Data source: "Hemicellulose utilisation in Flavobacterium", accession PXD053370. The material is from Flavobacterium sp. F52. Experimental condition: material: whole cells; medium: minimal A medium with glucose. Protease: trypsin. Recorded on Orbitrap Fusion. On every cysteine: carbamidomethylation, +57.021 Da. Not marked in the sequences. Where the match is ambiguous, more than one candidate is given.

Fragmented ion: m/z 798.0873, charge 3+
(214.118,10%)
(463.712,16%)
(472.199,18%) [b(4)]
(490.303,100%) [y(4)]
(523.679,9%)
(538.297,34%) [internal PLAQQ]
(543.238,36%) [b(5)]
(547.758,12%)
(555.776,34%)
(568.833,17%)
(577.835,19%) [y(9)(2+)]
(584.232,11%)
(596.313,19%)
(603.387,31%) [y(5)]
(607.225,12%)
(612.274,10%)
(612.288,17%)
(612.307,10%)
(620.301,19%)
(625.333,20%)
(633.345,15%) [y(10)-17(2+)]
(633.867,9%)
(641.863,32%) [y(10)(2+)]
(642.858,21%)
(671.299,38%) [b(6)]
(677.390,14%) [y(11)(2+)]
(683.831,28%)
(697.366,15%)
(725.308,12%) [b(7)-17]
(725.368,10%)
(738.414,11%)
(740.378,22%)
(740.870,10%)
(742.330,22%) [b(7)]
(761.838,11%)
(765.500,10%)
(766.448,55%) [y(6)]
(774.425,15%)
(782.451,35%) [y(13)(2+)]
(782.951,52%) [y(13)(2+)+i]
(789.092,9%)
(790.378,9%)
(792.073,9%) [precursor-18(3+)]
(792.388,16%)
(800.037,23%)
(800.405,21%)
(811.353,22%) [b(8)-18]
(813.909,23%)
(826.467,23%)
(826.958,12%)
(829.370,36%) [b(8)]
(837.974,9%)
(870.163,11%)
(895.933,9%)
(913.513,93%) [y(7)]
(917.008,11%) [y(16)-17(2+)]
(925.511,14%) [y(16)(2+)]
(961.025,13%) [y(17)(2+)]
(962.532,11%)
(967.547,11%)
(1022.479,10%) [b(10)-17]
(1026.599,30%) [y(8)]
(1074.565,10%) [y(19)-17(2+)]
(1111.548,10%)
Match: NIDEAQASPLAQQLFYLPFVK (prob. 0.99)
Elemental formula: C112H170N26O32
Mass error: -3.1 ppm
Bond coverage: 13 of 20
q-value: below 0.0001
Neutral mass: 2391.240 Da
Order taken from the database: N1-E4, P9-L10, P18-K21